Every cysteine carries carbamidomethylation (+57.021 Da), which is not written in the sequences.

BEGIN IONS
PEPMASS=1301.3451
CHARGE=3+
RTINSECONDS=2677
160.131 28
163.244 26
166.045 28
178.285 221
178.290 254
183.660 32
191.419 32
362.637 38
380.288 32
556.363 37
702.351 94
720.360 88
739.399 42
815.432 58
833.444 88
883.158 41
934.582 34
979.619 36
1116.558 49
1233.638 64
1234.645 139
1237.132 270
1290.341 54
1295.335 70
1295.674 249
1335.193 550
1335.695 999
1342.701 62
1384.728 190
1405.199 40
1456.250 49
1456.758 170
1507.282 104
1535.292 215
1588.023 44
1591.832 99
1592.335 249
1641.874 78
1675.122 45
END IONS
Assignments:
1237.132	y24^2
1335.193	y26^2 +PV
1384.728	y27^2 +V
1456.250	y28^2 +E[Methyl]
1535.292	y30^2 +GT
1591.832	y31^2 +I
720.360	b6
833.444	b7 +I
1233.638	b11
1507.282	b29^2
702.351	b6-H2O
815.432	b7-H2O
1116.558	b10-H2O
1295.335	precursor-H2O^3
1295.674	precursor-NH3^3
1335.695	y26^2 isotope
1592.335	y31^2 isotope
ID: EQLSYVIGTE[Methyl]VPVPGGEASAIQSVHITHVEDAANTLR
How sure: 40%

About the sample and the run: The sample comes from Escherichia coli. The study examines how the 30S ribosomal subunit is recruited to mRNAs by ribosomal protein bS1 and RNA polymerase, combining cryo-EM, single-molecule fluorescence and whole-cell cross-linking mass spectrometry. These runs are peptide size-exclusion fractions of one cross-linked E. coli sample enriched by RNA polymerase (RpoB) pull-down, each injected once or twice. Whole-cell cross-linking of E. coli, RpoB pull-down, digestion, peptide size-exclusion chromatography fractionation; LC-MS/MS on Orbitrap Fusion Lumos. Sample details: fraction: peptide SEC fraction 5. The peptides result from digestion with trypsin. MS2 spectra: HCD, acquired on Orbitrap Fusion Lumos.